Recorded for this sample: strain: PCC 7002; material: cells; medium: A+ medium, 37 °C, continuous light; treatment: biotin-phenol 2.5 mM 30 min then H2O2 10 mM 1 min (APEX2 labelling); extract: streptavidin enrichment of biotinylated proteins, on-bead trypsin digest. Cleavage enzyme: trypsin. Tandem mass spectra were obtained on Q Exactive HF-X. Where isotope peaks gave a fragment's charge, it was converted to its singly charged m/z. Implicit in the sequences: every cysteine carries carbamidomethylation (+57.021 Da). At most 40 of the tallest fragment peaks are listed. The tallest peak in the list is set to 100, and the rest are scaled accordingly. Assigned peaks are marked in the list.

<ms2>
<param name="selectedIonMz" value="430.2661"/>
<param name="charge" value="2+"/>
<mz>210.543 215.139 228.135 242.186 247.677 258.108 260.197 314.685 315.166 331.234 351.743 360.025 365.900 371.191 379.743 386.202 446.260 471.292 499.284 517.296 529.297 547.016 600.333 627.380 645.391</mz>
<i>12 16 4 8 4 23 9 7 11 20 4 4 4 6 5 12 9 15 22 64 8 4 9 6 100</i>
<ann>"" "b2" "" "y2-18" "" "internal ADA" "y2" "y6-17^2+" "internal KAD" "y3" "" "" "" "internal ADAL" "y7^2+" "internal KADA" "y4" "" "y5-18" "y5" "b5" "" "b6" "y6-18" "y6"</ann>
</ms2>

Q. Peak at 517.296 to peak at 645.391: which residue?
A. The spacing of 128.095 matches lysine (K), whose residue mass is 128.095.

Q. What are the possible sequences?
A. TLKADALK
Confidence in the match: secure, 99%

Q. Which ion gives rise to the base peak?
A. m/z 645.391 = y6; the last 6 residues (KADALK), charge 1+.

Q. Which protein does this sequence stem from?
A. Cytochrome c6 (petJ, O30881, Picosynechococcus sp.), residues 54 to 61.

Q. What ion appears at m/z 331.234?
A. The m/z 331.234 peak is y3, meaning the last 3 residues (ALK), charge 1+.

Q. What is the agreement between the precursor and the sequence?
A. The m/z calculates to 430.2660, so the error is +0.2 ppm.